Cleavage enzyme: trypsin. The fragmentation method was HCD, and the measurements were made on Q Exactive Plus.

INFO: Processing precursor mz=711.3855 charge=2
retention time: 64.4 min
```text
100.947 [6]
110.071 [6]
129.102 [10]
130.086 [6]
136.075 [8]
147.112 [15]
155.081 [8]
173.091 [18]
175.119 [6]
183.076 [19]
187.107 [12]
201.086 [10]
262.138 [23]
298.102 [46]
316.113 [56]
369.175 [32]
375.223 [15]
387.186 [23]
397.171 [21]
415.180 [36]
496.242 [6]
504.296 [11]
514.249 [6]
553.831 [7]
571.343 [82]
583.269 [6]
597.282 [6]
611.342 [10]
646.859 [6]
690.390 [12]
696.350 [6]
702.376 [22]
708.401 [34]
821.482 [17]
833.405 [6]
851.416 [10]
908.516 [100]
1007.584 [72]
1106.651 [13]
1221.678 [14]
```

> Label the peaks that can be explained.
  147.112 y1
  262.138 y2
  375.223 y3
  571.343 y5
  708.401 y6
  821.482 y7
  908.516 y8
  1007.584 y9
  504.296 y9^2
  1106.651 y10
  553.831 y10^2
  1221.678 y11
  611.342 y11^2
  646.859 y12^2
  201.086 b2
  316.113 b3
  415.180 b4
  514.249 b5
  851.416 b8
  129.102 y1-18
  130.086 y1-17
  690.390 y6-18
  183.076 b2-18
  298.102 b3-18
  397.171 b4-18
  496.242 b5-18
  583.269 b6-18
  696.350 b7-18
  833.405 b8-18
  173.091 a2
  387.186 a4
  702.376 precursor-18^2
  187.107 int. VS
  110.071 imm H

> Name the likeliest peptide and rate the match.
  EADVVSLHPVLDK (prob. 99%)

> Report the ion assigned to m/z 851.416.
You are looking at b8 at m/z 851.416, which corresponds to the first 8 residues (EADVVSLH), charge 1+.

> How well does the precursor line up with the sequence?
The error is +0.2 ppm relative to the theoretical m/z of 711.3854.

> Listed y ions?
y1, y2, y3, y5, y6, y7, y8, y9, y10, y11 and y12.

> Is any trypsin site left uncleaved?
None present.